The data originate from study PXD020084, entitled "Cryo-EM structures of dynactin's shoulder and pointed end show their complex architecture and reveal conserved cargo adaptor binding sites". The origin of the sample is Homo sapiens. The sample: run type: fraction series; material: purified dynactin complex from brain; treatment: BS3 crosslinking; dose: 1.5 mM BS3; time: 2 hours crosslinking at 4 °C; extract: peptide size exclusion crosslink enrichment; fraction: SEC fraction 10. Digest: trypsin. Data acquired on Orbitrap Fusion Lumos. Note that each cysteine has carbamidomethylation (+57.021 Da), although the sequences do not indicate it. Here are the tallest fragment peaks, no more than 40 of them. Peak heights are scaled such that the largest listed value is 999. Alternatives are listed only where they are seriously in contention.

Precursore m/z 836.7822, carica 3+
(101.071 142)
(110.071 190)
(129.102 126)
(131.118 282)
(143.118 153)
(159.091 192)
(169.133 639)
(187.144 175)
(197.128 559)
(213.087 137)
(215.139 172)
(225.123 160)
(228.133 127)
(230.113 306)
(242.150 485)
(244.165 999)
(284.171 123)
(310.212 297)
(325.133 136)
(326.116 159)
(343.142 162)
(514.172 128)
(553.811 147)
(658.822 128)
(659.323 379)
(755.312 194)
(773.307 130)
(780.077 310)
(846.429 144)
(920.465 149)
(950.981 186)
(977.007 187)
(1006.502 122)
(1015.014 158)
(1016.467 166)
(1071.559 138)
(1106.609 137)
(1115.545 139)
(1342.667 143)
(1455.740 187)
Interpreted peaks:
- y_2, 244.165
- y_22+++, 780.077
- int IPV, 310.212
- y_13, 1455.740
- y_18++, 950.981
- y_9, 1016.467
- y_6-NH3++, 343.142
- y_19++, 1015.014
- a_2, 143.118
- y_12, 1342.667
- imm(Q), 101.071
- y_10, 1115.545
- y_20++, 1071.559
- y_1-H2O, 129.102
- y_19-NH3++, 1006.502
Rank 1: GIPVLQGSTTVIVQVADKNDNDPK (prob. 90%)
Modified residues: none
Matched intensity: 38%
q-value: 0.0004
Source protein: Protocadherin-7 (PCDH7, O60245)
Taxon: Homo sapiens
Neutral mass: 2507.325 Da
Residues whose order the peaks leave open: G1-I2, P3-V4, G7-V11, V13-Q14, A16-D22, P23-K24